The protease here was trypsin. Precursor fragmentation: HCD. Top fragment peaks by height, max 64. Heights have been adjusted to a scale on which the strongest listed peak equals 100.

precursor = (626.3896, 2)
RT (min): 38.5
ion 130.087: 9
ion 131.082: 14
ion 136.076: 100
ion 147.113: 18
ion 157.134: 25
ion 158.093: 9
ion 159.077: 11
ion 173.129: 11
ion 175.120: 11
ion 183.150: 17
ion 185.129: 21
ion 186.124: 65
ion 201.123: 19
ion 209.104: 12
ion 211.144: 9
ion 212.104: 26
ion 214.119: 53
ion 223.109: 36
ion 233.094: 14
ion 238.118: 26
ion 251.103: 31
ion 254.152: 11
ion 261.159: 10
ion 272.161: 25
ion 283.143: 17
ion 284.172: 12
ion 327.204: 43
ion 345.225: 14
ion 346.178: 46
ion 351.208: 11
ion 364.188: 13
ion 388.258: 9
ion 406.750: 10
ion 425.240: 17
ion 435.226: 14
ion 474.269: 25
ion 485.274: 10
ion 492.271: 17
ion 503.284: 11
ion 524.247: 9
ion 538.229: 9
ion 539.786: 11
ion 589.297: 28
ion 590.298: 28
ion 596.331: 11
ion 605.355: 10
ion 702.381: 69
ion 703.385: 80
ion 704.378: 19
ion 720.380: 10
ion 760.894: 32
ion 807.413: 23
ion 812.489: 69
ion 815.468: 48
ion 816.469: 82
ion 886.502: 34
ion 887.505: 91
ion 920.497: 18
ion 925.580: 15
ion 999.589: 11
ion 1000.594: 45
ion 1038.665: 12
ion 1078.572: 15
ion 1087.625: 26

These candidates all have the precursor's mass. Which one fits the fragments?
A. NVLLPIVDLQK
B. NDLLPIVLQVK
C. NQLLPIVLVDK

A: NVLLPIVDLQK. Matched b and y ions by option: 9 for A, 1 for B and 1 for C.

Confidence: confident
Matched peaks: y1-NH3 = 130.087 | y1 = 147.113 | a2 = 186.124 | b2 = 214.119 | b3 = 327.204 | y3 = 388.258 | y7^2 = 406.750 | y4-H2O = 485.274 | y4 = 503.284 | y7 = 812.489 | y8 = 925.580 | y9 = 1038.665
Likely also present: YSLAILDELGR/2 at m/z 625.35, with y1 = 175.120 | b2 = 251.103 | y3 = 345.225 | b3 = 364.188 | b4 = 435.226 | y4 = 474.269 | y5 = 589.297 | y6 = 702.381 | y7 = 815.468 | y8 = 886.502 | y9 = 999.589